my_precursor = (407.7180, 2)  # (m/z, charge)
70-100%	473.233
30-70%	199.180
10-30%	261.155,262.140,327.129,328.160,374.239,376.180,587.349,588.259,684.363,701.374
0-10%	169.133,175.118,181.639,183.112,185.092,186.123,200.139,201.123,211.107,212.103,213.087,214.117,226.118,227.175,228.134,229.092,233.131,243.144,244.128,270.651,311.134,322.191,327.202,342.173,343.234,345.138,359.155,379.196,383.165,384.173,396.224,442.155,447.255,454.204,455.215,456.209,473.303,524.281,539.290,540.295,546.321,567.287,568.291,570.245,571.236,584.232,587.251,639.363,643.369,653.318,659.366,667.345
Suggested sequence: LLDPNDK [probable]
Precursor error: -2.2 ppm
Explained intensity: 48%
Backbone bonds with an ion: 4 of 6
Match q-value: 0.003
Protein match: Dihydroxyacetone kinase 1 (DAK1, P54838)
Species: Saccharomyces cerevisiae
Labelled peaks: 185.092 int. DP-CO, 199.180 a2, 212.103 int. PN, 213.087 int. DP, 227.175 b2, 244.128 y2-H2O, 262.140 y2, 327.129 int. DPN, 342.173 y6-H2O(2+), 359.155 y3-NH3, 376.180 y3, 442.155 int. DPND, 456.209 y4-NH3, 473.233 y4, 570.245 y5-H2O, 571.236 y5-NH3, 588.259 y5

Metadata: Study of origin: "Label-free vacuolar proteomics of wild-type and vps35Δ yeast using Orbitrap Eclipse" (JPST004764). Material from Saccharomyces cerevisiae was analysed. Recorded for this sample: strain: BY4741; material: isolated vacuoles; genotype: vps35 deletion; time: stationary phase. The digest was prepared with trypsin. The fragmentation method was HCD, and the measurements were made on Orbitrap Eclipse.